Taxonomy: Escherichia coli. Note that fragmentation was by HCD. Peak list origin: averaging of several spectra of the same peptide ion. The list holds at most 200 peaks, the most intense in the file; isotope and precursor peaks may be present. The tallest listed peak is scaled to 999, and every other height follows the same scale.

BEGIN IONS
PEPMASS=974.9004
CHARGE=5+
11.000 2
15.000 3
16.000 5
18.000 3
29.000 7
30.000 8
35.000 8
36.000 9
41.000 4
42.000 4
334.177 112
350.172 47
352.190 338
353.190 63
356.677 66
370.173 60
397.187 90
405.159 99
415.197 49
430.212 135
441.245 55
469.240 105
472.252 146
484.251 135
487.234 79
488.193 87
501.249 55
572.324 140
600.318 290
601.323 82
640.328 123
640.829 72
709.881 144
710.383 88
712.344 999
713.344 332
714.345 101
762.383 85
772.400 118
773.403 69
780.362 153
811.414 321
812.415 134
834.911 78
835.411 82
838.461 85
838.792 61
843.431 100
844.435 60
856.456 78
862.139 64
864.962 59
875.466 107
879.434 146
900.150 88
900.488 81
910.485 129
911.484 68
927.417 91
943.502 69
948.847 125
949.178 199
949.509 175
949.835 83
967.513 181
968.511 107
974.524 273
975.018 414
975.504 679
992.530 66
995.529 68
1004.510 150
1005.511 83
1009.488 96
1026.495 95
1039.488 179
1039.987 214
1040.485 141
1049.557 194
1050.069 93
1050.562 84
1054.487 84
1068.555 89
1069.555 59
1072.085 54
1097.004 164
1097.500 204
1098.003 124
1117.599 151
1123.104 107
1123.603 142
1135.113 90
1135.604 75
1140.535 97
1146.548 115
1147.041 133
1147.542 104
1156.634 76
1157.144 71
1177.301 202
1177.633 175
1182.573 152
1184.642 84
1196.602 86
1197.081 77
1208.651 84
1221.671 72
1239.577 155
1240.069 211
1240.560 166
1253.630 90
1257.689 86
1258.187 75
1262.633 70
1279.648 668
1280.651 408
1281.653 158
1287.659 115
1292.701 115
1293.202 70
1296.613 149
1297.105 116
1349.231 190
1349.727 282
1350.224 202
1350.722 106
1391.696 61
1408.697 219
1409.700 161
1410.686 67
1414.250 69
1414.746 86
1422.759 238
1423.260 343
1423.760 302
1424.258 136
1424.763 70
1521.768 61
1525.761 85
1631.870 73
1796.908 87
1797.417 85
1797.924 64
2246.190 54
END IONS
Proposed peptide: C[+57.0215]GIVGLPNVGKSTLFNALTKAGIEAANFPFC[+57.0215]TIEPNTGVVPMPDPR
Probability: 90%
Modifications: carbamidomethylation on C1 and carbamidomethylation on C31
Theoretical neutral mass: 4869.4656 Da
Cleavages seen: 17 of 45
From protein: Ribosome-binding ATPase YchF (ychF, P0ABU2)
Explained peaks:
356.677: y6++
370.173: y3-NH3
405.159: internal PFC[+57.0215]
430.212: b4
469.240: internal PNTGV
484.251: y4
487.234: b5
572.324: a6
600.318: b6
601.323: b6 13C
640.328: y12++
640.829: y12++ 13C
712.344: y6
713.344: y6 13C
714.345: y6 13C2
811.414: b8
812.415: b8 13C
856.456: b17-NH3++
864.962: b17++
910.485: b9
911.484: b9 13C
948.847: b28+++
949.178: b28+++ 13C
949.509: b28+++ 13C2
949.835: b28+++ 13C3
967.513: b10
968.511: b10 13C
1068.555: y10
1069.555: y10 13C
1156.634: b23++
1157.144: b23++ 13C
1196.602: y33+++
1262.633: y12-NH3
1279.648: y12
1280.651: y12 13C
1281.653: y12 13C2
1349.231: b27++
1349.727: b27++ 13C
1350.224: b27++ 13C2
1350.722: b27++ 13C3
1408.697: y13
1409.700: y13 13C
1410.686: y13 13C2
1414.250: b28-NH3++
1414.746: b28-NH3++ 13C
1422.759: b28++
1423.260: b28++ 13C
1423.760: b28++ 13C2
1424.258: b28++ 13C3
1521.768: y14